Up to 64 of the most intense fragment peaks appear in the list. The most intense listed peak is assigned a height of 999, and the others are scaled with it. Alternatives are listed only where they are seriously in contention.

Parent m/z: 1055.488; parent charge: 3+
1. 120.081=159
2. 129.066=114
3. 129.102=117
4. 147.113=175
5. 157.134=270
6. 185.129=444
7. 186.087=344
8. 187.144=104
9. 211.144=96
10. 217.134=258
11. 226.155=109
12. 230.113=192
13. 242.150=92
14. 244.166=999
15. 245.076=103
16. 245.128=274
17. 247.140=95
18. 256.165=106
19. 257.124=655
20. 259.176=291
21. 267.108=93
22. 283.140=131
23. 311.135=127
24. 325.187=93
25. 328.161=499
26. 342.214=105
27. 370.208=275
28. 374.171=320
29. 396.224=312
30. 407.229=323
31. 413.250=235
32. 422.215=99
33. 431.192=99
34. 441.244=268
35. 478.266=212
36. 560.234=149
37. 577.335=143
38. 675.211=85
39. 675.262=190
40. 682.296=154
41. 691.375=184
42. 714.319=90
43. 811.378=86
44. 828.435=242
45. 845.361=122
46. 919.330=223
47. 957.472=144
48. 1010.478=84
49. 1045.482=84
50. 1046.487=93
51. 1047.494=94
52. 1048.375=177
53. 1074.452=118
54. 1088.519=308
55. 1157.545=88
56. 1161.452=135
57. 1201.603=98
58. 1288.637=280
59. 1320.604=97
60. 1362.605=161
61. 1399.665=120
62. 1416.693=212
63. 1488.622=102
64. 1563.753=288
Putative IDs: {"LAGQAPFEGEDEDELFQSIMEHNVAYPK": "99%"}
PTMs: none; Molecular formula: C140H206N34O48S; Calculated mass: 3163.4444 Da; Intensity explained: 74%; Protein match: Protein kinase C beta type (PRKCB, P05771); Residues: 535-562; Organism: Homo sapiens; Residues whose order the peaks leave open: L1-A2, P6-E14
Identified fragments: 120.08 = imm. F, 129.07 = int. AG, 129.10 = y1-H2O, 147.11 = y1, 157.13 = a2, 185.13 = b2, 186.09 = int. GQ, 217.13 = int. PF-CO, 226.16 = y2-H2O, 242.15 = b3, 244.17 = y2, 245.08 = int. ED, 245.13 = int. PF, 257.12 = int. AGQ, 267.11 = int. EH, 328.16 = int. AGQA, 342.21 = a4, 370.21 = b4, 374.17 = int. PFE, 407.23 = y3, 413.25 = a5, 422.22 = int. HNVA, 431.19 = int. PFEG, 441.24 = b5, 478.27 = y4, 560.23 = int. PFEGE, 577.34 = y5, 675.26 = int. PFEGED, 691.38 = y6, 828.44 = y7, 957.47 = y8, 1088.52 = y9, 1201.60 = y10, 1288.64 = y11, 1362.61 = y23^2, 1399.67 = y12-NH3, 1416.69 = y12, 1488.62 = b14, 1563.75 = y13

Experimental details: Taxonomy: Homo sapiens. Experimental condition: clinical group: histologically normal; time: adult; material: CD4+ T cells; extract: basic reversed-phase peptide fractionation; method: basic reversed-phase fractionation, LTQ Orbitrap Elite; fraction: 08. Fragmentation: HCD.